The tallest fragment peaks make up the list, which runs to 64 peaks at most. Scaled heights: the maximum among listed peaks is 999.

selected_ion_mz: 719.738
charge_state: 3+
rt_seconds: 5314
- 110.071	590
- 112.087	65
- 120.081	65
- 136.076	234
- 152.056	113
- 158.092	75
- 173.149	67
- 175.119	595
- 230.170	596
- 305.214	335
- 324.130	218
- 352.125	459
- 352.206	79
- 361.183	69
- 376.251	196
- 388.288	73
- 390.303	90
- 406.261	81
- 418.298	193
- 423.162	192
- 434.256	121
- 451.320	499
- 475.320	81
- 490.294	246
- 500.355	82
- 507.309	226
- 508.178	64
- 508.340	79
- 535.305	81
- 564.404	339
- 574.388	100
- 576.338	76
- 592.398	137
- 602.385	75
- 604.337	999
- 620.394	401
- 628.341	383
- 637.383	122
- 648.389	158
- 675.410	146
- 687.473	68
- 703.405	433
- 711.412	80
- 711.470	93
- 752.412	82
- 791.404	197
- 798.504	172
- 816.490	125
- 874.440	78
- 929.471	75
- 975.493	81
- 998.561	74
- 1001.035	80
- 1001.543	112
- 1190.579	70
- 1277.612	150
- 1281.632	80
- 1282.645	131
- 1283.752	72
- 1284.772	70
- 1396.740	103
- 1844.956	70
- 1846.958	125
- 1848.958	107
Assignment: [TMTpro]-ETILAEC[Carbamidomethyl]QGMIK[TMTpro]R
Match confidence: probable, 90%
Modifications: a TMTpro tag on the N-terminus, carbamidomethylation on C7 and a TMTpro tag on K12 | Molecular formula: C80[13C]14H163N21[15N]4O27S2 | Intensity explained: 19% | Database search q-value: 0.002 | Protein's organism: Homo sapiens | Observed mass: 2156.192 Da
Peak identities:
y1 175.119
a3 620.394
tag ion 305.214
a2 507.309
b3 648.389
b1 434.256
y9 1396.740
a1 406.261
b2 535.305
y1-NH3 158.092
imm(R-NH3) 112.087

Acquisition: The analysed material came from Homo sapiens. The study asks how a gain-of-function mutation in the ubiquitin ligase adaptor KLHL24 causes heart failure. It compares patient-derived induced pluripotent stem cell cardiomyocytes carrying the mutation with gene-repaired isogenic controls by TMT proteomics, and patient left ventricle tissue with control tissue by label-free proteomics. Peptides were produced with trypsin as the protease. The mass spectrometer used was Orbitrap Exploris 480, with HCD as the fragmentation method.